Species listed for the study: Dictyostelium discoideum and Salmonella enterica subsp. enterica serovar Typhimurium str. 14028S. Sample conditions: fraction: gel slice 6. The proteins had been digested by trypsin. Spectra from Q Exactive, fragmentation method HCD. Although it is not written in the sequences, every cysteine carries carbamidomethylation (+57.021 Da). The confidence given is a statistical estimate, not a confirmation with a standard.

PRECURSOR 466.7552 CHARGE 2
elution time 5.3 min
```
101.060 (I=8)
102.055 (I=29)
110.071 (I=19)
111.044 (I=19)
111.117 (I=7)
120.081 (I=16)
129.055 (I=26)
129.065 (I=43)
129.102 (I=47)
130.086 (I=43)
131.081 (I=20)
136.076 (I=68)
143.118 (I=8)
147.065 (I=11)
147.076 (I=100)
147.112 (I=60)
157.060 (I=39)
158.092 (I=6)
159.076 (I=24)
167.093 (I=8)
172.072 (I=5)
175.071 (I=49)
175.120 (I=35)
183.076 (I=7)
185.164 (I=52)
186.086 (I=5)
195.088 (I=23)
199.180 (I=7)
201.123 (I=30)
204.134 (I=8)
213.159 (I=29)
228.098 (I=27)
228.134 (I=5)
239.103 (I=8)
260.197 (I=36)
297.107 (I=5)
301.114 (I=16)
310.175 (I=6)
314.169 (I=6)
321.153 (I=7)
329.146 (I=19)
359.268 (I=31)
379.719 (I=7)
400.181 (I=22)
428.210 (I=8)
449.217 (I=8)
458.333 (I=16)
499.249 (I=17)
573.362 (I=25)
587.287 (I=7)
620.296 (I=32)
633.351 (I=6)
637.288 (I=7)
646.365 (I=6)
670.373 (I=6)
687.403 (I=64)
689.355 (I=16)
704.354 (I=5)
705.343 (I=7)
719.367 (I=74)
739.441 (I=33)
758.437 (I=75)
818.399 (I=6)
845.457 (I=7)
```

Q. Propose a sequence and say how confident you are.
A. SSANDVVIK (confidence 99%)

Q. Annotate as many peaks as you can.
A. 147.112: y1, 260.197: y2, 359.268: y3, 458.333: y4, 573.362: y5, 687.403: y6, 758.437: y7, 379.719: y7(2+), 845.457: y8, 175.071: b2, 129.102: y1-H2O, 130.086: y1-NH3, 670.373: y6-NH3, 157.060: b2-H2O, 228.098: b3-H2O, 147.076: a2, 301.114: int(AND), 314.169: int(DVV), 329.146: int(NDV), 400.181: int(ANDV), 428.210: int(NDVV)

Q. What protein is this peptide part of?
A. Dihydrolipoyllysine-residue succinyltransferase component of 2-oxoglutarate dehydrogenase complex, mitochondrial (odhB, Q869Y7, Dictyostelium discoideum), residues 69 to 77.